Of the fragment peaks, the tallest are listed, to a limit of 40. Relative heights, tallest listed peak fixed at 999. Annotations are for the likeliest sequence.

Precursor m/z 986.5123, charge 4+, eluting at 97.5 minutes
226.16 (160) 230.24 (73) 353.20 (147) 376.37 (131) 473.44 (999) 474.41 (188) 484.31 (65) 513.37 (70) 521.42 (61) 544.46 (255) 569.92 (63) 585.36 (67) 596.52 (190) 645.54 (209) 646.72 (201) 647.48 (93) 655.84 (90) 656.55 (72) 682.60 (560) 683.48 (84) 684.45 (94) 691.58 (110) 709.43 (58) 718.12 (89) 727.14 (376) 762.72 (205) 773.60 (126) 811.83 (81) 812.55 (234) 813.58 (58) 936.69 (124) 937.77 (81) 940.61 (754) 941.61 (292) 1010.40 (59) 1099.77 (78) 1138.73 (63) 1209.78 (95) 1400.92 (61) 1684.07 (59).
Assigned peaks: y2+ 473.44, b5+ 940.61, b10-H2O++ 682.60, b11++ 727.14, b5+ 13C 941.61, y3+ 544.46, b4+ 812.55, y4+ 645.54, b12++ 762.72, y2+ 13C 474.41, y1+ 376.37, y5+ 773.60, y6+ 936.69, b10++ 691.58, b8+ 1209.78, b3+ 684.45, y6+ 13C 937.77, y7+ 1099.77, b7++ 569.92, b7+ 1138.73, y10+ 1400.92, b2+ 521.42, y13+ 1684.07, b4+ 13C 813.58
ID: (tmt)-QYYQQPTATAAAVAAAAQPQPSVAETYYQTAPK(tmt)
Confidence: very likely
Modifications: a TMT 6/10/11-plex tag on the N-terminus and a TMT 6/10/11-plex tag on K33
Bonds covered: 18 of 32
Precursor neutral mass: 3942.020 Da

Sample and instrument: Material from Homo sapiens was analysed. The peptides result from digestion with trypsin. Spectra from Orbitrap Fusion, fragmentation method HCD. Fragment tolerance: 0.5 m/z.